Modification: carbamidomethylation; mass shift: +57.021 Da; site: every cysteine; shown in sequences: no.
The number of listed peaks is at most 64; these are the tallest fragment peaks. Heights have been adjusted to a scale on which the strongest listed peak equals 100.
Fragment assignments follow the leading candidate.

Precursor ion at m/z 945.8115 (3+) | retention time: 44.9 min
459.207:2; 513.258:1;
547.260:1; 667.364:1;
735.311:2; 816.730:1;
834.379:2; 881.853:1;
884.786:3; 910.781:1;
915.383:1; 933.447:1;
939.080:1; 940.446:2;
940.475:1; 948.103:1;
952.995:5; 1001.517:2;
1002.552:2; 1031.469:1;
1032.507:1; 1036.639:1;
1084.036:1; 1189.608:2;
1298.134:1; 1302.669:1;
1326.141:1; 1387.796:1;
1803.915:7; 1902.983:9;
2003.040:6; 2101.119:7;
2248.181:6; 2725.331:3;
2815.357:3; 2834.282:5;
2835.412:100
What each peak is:
precursor	2835.412
y16	1902.983
y18	2101.119
y15	1803.915
y19	2248.181
y17++	1001.517
b8	834.379
b7	735.311
b5	459.207
y23++	1326.141
b10	1032.507
b9	933.447
Potential peptides:
  IAGGCEFVVVPEVEFSREDLVNEIK (confidence 0.90)
Chemical formula: C126H199N31O41S | Calculated monoisotopic mass: 2834.4160 Da | Mass error: -1.2 ppm | Share of listed intensity explained: 75% | Backbone bonds with an ion: 7 of 24 | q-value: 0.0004 | Organism: Escherichia coli | Precursor neutral mass: 2834.413 Da | Residues the ladder does not order: I1-A2, G3-C5, P11-K25

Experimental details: The study covers Saccharomyces cerevisiae and Escherichia coli str. K-12 substr. W3110. Conditions of this sample: extract: newly synthesised protein eluate (amino acid-blocked streptavidin beads). Enzyme: trypsin. Spectrometer: Bruker Daltonics timsTOF series.